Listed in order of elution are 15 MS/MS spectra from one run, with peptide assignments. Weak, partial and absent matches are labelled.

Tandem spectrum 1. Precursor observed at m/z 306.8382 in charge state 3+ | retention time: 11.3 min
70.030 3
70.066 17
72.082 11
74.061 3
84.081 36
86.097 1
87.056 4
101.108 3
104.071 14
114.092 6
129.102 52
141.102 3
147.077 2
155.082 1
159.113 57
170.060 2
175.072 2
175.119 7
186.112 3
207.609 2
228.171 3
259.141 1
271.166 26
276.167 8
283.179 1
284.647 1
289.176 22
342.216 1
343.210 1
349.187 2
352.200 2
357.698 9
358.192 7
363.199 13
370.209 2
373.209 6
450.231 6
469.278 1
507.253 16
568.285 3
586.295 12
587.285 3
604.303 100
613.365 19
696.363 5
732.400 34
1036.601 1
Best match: SVKPGSSTR 99%
Assignments:
mz,ion
70.07,Imm-P
72.08,Imm-V
74.06,Imm-T
84.08,Imm-K-NH3
101.11,Imm-K
147.08,internal-SS-CO
155.08,internal-PG
159.11,a2
175.07,internal-SS
175.12,y1
228.17,internal-VK
259.14,y2-NH3
276.17,y2
283.18,internal-KPG
357.70,y7-H2O^2+
358.19,y7-NH3^2+
363.20,y3
370.21,internal-KPGS
450.23,y4
469.28,b5
507.25,y5
586.30,y6-H2O
587.29,y6-NH3
604.30,y6
732.40,y7

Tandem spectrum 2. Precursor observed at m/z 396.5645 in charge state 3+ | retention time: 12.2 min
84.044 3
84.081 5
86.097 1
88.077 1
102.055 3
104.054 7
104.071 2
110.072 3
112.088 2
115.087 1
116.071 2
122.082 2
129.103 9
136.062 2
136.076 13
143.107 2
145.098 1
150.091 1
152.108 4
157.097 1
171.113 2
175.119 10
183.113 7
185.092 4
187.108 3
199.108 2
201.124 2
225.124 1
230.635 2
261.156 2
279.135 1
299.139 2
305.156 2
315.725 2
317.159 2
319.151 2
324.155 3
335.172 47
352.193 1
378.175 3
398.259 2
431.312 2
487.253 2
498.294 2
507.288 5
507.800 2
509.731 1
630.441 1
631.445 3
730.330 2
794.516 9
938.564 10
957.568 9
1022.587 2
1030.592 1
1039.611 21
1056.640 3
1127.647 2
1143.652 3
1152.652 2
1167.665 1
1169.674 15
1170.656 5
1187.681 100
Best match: MTSRPRGVKR 60%
Assignments:
mz,ion
84.08,Imm-K-NH3
104.05,Imm-M
112.09,Imm-R-NH3
175.12,y1
507.29,b9^2+
938.56,y8-NH3
1039.61,y9-NH3
1056.64,y9
1187.68,prec

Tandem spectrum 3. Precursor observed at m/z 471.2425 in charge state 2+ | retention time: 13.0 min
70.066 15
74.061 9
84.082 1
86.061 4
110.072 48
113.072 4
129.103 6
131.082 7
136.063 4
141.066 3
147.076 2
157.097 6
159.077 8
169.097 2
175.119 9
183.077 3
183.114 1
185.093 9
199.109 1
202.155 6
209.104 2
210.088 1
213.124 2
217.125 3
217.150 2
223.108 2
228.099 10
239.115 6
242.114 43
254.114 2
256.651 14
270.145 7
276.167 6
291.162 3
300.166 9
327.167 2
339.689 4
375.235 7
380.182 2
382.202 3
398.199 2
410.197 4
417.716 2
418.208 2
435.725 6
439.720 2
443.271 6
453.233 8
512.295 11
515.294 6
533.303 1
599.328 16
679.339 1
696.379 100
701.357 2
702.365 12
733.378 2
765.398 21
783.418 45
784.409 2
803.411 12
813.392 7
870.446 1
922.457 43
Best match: ASSPSHVTR 99%
Assignments:
mz,ion
70.07,Imm-P
74.06,Imm-T
110.07,Imm-H
131.08,a2
141.07,b2-H2O
157.10,internal-SP-CO
159.08,b2
175.12,y1
185.09,internal-SP
228.10,b3-H2O
256.65,y4^2+
276.17,y2
291.16,y5-H2O^2+
300.17,y5^2+
339.69,y6-H2O^2+
375.24,y3
435.73,y8^2+
512.30,y4
599.33,y5
696.38,y6
765.40,y7-H2O
783.42,y7
870.45,y8

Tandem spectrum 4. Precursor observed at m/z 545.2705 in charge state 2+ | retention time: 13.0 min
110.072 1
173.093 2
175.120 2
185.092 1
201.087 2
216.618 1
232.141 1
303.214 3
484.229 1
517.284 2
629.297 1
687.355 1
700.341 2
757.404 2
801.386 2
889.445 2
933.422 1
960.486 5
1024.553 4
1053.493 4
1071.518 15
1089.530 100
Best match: EAATAEERGR 90%
Assignments:
mz,ion
173.09,a2
175.12,y1
201.09,b2
232.14,y2
517.28,y4
629.30,y5-NH3
700.34,y6-NH3
801.39,y7-NH3
889.45,y8
960.49,y9
1089.53,prec

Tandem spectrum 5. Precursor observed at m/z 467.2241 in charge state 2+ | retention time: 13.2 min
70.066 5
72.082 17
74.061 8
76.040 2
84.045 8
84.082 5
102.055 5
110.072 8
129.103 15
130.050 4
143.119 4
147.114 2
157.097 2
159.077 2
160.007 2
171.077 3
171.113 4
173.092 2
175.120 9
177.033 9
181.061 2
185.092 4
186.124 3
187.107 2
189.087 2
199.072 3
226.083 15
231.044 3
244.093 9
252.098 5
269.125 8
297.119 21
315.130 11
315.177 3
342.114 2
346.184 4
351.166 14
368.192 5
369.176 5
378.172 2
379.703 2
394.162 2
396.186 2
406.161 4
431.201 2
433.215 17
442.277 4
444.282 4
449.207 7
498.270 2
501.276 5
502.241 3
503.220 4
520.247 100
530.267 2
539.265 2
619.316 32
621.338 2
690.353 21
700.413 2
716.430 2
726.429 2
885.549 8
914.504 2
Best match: ENAVSSGNR 99%
Assignments:
mz,ion
72.08,Imm-V
84.05,Imm-E-H2O
102.06,a1
143.12,internal-AV-CO
171.11,internal-AV
175.12,y1
187.11,internal-VS
226.08,b2-H2O
244.09,b2
297.12,b3-H2O
315.13,b3
346.18,y3
396.19,b4-H2O
433.22,y4
502.24,y5-H2O
503.22,y5-NH3
520.25,y5
619.32,y6
690.35,y7

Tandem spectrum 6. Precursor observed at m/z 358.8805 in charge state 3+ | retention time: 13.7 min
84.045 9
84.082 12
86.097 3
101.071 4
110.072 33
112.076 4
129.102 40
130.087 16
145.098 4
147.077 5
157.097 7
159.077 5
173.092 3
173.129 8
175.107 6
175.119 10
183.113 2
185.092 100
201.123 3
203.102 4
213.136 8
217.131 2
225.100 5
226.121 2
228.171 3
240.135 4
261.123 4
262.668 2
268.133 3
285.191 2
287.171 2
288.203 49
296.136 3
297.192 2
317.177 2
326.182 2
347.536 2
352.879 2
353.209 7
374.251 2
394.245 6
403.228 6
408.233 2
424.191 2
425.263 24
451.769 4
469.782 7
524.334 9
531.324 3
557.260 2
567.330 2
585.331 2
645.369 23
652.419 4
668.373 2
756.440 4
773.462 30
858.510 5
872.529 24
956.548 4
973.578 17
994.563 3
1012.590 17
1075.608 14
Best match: TTVKNKDIR 99%
Assignments:
mz,ion
84.08,Imm-K-NH3
86.10,Imm-L/I
173.13,internal-TV-CO
175.11,a2
175.12,y1
183.11,internal-TV-H2O
185.09,b2-H2O
201.12,internal-TV
203.10,b2
228.17,internal-VK
288.20,y2
352.88,prec-H2O^3+
353.21,prec-NH3^3+
403.23,y3
531.32,y4
645.37,y5
756.44,y6-NH3
773.46,y6
872.53,y7
956.55,y8-NH3
973.58,y8
Probable co-eluting peptide: HSAQKVHLR [z=3] - b2 225.10, b3 296.14, b4 424.19, y3 425.26, y4 524.33

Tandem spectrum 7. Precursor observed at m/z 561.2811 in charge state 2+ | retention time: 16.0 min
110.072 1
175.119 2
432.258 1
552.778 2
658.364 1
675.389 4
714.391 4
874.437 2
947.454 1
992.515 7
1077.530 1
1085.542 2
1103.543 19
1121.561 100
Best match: ETSESRGISR 90%
Assignments:
mz,ion
175.12,y1
432.26,y4
658.36,y6-NH3
675.39,y6
874.44,y8-NH3
947.45,b9
992.52,y9
1121.56,prec

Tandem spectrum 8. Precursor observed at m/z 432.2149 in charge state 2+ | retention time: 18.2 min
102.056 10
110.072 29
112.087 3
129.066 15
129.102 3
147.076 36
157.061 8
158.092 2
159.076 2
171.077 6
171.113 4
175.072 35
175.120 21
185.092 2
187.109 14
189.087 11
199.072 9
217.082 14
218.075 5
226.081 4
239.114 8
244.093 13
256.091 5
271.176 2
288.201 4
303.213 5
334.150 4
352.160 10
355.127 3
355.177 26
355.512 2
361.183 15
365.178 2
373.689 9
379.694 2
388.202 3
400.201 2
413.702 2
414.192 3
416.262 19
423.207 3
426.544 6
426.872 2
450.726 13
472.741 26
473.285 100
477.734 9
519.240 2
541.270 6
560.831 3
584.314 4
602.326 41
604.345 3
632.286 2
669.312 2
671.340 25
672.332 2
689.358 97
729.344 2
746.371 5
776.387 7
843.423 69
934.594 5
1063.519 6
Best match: SSSEGGALR 99%
Assignments:
mz,ion
102.06,Imm-E
112.09,Imm-R-NH3
129.07,internal-GA
147.08,a2
157.06,b2-H2O
158.09,y1-NH3
175.07,b2
175.12,y1
189.09,internal-SE-CO
199.07,internal-SE-H2O
217.08,internal-SE
244.09,b3-H2O
271.18,y2-NH3
288.20,y2
379.69,y8-H2O^2+
416.26,y4
423.21,prec-H2O^2+
473.29,y5
584.31,y6-H2O
602.33,y6
671.34,y7-H2O
672.33,y7-NH3
689.36,y7
776.39,y8

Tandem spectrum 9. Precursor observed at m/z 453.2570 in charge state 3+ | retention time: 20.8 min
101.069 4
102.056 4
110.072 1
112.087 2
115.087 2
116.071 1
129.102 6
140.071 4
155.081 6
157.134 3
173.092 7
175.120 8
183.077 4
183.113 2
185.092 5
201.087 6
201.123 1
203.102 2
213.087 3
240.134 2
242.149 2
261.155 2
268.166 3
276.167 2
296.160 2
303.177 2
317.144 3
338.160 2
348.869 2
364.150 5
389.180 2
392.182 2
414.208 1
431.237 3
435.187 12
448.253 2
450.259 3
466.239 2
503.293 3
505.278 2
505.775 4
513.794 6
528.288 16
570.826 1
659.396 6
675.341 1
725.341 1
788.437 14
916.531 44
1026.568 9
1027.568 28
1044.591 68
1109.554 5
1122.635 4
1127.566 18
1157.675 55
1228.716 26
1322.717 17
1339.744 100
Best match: EAIQKERNITR 99%
Assignments:
mz,ion
101.07,Imm-Q
102.06,a1
112.09,Imm-R-NH3
173.09,a2
175.12,y1
183.08,b2-H2O
201.09,b2
242.15,internal-IQ
276.17,y2
296.16,b3-H2O
348.87,y8^3+
450.26,y7-NH3^2+
503.29,y4
513.79,y8-H2O^2+
528.29,internal-KERN
570.83,y9-NH3^2+
659.40,y5
788.44,y6
916.53,y7
1027.57,y8-NH3
1044.59,y8
1157.68,y9
1228.72,y10

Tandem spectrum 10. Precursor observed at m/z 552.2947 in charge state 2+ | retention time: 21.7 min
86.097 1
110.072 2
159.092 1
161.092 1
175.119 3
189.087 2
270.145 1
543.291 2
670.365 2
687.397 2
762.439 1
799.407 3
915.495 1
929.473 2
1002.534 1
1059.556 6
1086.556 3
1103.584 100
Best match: TSVEQVRER 90%
Assignments:
mz,ion
161.09,a2
175.12,y1
189.09,b2
270.15,b3-H2O
543.29,prec-H2O^2+
670.37,y5-NH3
687.40,y5
799.41,y6-NH3
915.50,y7
929.47,b8
1002.53,y8
1103.58,prec

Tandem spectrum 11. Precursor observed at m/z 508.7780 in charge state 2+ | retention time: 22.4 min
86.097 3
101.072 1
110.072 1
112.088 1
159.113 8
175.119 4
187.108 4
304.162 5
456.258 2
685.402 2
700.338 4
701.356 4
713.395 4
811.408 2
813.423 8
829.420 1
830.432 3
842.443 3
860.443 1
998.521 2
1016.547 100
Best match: SVIGAREER 90%
Assignments:
mz,ion
86.10,Imm-L/I
112.09,Imm-R-NH3
159.11,a2
175.12,y1
187.11,b2
304.16,y2
456.26,y8-H2O^2+
685.40,a7
700.34,y6-NH3
713.40,b7
813.42,y7-NH3
842.44,b8
1016.55,prec

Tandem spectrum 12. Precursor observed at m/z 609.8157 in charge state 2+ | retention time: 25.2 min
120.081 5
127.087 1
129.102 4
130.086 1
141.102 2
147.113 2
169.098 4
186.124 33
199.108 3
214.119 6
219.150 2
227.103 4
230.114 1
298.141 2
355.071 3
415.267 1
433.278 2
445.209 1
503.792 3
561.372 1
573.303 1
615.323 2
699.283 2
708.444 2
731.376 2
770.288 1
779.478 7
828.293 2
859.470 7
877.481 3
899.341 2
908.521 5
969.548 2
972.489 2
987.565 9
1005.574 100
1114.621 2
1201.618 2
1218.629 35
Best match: FVQEAESRPR 55%
Assignments:
mz,ion
120.08,Imm-F
219.15,a2
972.49,y8
1218.63,prec
Probable co-eluting peptide: NVPEAFKGTKK [z=2] - y1 147.11, b2 214.12, y4 433.28, y5 561.37, y6 708.44, y7 779.48, y8 908.52, y9 1005.57

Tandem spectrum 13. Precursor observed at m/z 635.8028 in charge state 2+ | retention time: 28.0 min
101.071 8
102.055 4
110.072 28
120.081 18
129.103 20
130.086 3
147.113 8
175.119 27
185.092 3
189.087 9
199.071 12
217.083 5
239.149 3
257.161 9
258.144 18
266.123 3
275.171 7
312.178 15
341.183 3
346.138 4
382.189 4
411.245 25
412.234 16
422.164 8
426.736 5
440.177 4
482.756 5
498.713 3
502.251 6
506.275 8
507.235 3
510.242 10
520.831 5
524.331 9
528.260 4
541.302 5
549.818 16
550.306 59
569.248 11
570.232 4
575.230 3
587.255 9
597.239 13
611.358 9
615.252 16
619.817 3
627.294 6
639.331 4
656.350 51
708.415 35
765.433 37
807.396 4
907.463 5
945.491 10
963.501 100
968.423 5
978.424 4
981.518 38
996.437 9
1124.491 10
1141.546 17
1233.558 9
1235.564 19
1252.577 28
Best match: ESFNHPFHQK 99%
Assignments:
mz,ion
101.07,Imm-Q
102.06,a1
110.07,Imm-H
120.08,Imm-F
129.10,y1-H2O
130.09,y1-NH3
147.11,y1
189.09,a2
199.07,b2-H2O
217.08,b2
257.16,y2-H2O
258.14,y2-NH3
275.17,y2
346.14,b3-H2O
382.19,internal-HPF
412.23,y3
498.71,b8^2+
587.26,a5
597.24,b5-H2O
615.25,b5
627.29,prec-NH3^2+
639.33,y5-NH3
656.35,y5
907.46,y7
978.42,b8-H2O
996.44,b8
1124.49,b9
1141.55,y9

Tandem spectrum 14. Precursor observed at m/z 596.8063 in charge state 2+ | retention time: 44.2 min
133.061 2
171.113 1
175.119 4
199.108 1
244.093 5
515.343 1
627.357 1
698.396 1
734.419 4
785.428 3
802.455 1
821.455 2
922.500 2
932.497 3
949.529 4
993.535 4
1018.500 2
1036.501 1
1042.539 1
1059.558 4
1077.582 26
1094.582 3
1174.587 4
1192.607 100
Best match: DQFSAEIARR 99%
Assignments:
mz,ion
175.12,y1
244.09,b2
515.34,y4
627.36,y5-NH3
698.40,y6-NH3
785.43,y7-NH3
802.46,y7
932.50,y8-NH3
949.53,y8
1018.50,b9
1077.58,y9
1192.61,prec

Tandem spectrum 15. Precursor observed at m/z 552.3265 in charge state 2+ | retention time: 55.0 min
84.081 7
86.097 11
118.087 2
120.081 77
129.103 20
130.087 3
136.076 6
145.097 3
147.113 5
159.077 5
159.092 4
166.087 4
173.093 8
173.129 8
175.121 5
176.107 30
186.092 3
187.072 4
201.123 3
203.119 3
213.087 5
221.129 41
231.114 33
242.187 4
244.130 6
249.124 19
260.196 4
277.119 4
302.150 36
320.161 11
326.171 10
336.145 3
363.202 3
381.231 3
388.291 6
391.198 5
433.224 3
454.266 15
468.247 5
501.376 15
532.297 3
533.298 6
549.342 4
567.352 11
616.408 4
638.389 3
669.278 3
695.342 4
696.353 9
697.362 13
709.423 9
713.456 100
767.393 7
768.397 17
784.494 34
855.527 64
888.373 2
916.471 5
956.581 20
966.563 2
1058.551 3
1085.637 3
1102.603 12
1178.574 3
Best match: FTAAPDLKLK 99%
Assignments:
mz,ion
84.08,Imm-K-NH3
86.10,Imm-L/I
120.08,Imm-F
129.10,y1-H2O
130.09,y1-NH3
145.10,internal-TA-CO
147.11,y1
173.09,internal-TA
213.09,internal-PD
221.13,a2
231.11,b2-H2O
242.19,y2-H2O
244.13,internal-TAA
249.12,b2
260.20,y2
302.15,b3-H2O
320.16,b3
326.17,internal-PDL
363.20,a4
388.29,y3
391.20,b4
454.27,internal-PDLK
501.38,y4
567.35,internal-PDLKL
616.41,y5
713.46,y6
784.49,y7
855.53,y8
956.58,y9

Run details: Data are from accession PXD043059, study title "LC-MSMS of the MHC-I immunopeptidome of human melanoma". Source organism: Homo sapiens. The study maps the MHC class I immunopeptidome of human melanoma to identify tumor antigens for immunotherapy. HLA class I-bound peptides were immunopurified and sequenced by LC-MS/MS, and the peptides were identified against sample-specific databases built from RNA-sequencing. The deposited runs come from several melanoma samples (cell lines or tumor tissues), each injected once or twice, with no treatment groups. Sample conditions: extract: MHC class I immunoprecipitated peptides. The peptides were not produced by a protease digestion step. The mass spectrometer was orbitrap.